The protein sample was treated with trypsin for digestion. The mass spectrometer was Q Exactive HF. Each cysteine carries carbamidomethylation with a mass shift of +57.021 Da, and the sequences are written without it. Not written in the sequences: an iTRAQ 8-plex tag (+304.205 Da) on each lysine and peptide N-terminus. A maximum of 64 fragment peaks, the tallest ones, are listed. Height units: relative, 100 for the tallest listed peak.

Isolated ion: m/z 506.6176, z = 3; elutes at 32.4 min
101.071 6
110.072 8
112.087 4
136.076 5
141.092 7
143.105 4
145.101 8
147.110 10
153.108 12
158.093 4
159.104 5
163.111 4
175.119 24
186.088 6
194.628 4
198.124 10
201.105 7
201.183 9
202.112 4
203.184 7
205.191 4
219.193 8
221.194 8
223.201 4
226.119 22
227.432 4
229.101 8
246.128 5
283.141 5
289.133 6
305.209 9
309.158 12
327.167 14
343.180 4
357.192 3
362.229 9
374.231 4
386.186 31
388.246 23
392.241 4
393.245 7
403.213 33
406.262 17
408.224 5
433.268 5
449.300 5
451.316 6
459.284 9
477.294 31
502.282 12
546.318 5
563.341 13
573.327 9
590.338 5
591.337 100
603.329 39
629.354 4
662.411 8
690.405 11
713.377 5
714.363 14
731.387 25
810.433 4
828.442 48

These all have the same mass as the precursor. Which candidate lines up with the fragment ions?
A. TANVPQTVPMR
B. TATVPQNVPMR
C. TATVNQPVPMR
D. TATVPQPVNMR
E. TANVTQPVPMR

TANVPQTVPMR, choice A.

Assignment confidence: very strong
Interpreted peaks: 101.071: Q immonium | 112.087: R-NH3 immonium | 158.093: y1-NH3 | 175.119: y1 | 186.088: internal AN | 198.124: internal PQ-CO | 201.105: internal PM-CO | 202.112: y3 2+ | 226.119: internal PQ | 229.101: internal PM | 289.133: y2-NH3 | 309.158: internal PQT-H2O | 327.167: internal PQT | 357.192: y6-H2O 2+ | 386.186: y3-NH3 | 403.213: y3 | 406.262: b1 | 449.300: a2 | 459.284: b2-H2O | 477.294: b2 | 502.282: y4 | 563.341: a3 | 573.327: b3-H2O | 591.337: b3 | 603.329: y5 | 662.411: a4 | 690.405: b4 | 713.377: y6-H2O | 714.363: y6-NH3 | 731.387: y6 | 810.433: y7-H2O | 828.442: y7